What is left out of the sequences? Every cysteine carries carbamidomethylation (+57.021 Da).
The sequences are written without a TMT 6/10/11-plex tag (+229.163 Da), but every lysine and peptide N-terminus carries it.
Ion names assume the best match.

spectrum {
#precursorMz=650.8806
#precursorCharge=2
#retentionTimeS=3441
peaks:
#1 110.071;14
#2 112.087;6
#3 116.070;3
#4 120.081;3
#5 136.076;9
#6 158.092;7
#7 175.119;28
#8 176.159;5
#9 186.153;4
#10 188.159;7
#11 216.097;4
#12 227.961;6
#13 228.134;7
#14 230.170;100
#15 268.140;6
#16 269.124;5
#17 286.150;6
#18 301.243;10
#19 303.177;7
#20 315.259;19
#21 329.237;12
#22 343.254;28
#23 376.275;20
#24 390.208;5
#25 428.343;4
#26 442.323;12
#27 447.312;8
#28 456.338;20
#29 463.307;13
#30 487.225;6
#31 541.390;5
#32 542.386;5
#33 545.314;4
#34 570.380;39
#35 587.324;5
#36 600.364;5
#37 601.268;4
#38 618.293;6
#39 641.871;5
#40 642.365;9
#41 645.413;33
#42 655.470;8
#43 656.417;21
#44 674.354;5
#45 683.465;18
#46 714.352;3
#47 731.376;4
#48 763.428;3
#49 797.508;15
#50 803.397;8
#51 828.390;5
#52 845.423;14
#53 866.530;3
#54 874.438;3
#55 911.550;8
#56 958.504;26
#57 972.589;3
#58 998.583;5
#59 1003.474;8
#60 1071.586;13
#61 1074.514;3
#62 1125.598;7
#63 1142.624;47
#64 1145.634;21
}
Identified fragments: imm(R-17) 112.087, y1-17 158.092, y1 175.119, tag ion 230.170, y2-17 286.150, y2 303.177, a1 315.259, b1 343.254, y3 390.208, a2 428.343, b2 456.338, y4-17 487.225, a3 542.386, b3 570.380, y5-17 601.268, y5 618.293, precursor-18^2 641.871, precursor-17^2 642.365, a4 655.470, b4 683.465, y6-17 714.352, y6 731.376, b5 797.508, y7-17 828.390, y7 845.423, b6 911.550, y8 958.504, b7 998.583
What it could be:
1. LLNLNNSQR, 0.99
PTMs: only the fixed ones
Elemental formula: C52[13C]4H98N17[15N]O17
Calculated monoisotopic mass: 1299.7462 Da
Protein match: Mushroom body defect, isoform H (mud, Q8IR55)
Observed mass: 1299.747 Da
Stretches of unproven order: none

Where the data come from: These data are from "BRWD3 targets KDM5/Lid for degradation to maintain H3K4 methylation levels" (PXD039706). Sampled organism(s): Drosophila melanogaster. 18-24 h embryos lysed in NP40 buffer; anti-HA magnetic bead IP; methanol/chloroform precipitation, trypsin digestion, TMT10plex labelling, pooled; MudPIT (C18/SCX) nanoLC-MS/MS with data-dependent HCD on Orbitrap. Sample details: material: embryos; time: 18-24 h after egg laying; extract: anti-HA immunoprecipitation; mixed conditions: BRWD3-HA IP and Oregon-R control IP, 3 replicates each. The proteins underwent trypsin digestion. The fragmentation method was HCD, and the measurements were made on Orbitrap Fusion.